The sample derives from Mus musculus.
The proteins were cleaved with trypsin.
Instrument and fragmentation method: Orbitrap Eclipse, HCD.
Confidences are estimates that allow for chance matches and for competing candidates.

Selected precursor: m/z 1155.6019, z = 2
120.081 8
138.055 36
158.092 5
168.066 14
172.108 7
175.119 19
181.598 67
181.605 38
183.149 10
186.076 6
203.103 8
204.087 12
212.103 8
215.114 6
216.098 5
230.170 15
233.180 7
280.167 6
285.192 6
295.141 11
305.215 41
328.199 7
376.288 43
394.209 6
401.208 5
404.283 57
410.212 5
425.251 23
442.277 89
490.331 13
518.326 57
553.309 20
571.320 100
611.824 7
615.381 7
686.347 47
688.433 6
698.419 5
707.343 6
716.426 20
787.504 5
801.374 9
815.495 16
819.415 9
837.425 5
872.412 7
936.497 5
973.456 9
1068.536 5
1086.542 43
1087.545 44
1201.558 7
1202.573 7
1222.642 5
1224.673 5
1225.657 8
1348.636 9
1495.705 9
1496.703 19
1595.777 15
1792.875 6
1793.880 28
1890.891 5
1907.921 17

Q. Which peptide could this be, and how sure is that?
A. (tmtpro)-VNPTVFFDITADDEPLGR
Probability: 99%
Other possibilities: -

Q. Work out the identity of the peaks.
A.
  120.081 imm(F)
  158.092 y1-NH3
  175.119 y1
  212.103 int(NP)
  215.114 y2-NH3
  305.215 tag ion
  328.199 y3-NH3
  376.288 a1
  404.283 b1
  425.251 y4-NH3
  442.277 y4
  490.331 a2
  518.326 b2
  553.309 y5-H2O
  571.320 y5
  615.381 b3
  686.347 y6
  688.433 a4
  698.419 b4-H2O
  707.343 int(PTVFFD)
  716.426 b4
  787.504 a5
  801.374 y7
  815.495 b5
  872.412 y8
  973.456 y9
  1068.536 y10-H2O
  1086.542 y10
  1087.545 y10 13C
  1348.636 y12
  1495.705 y13
  1792.875 y16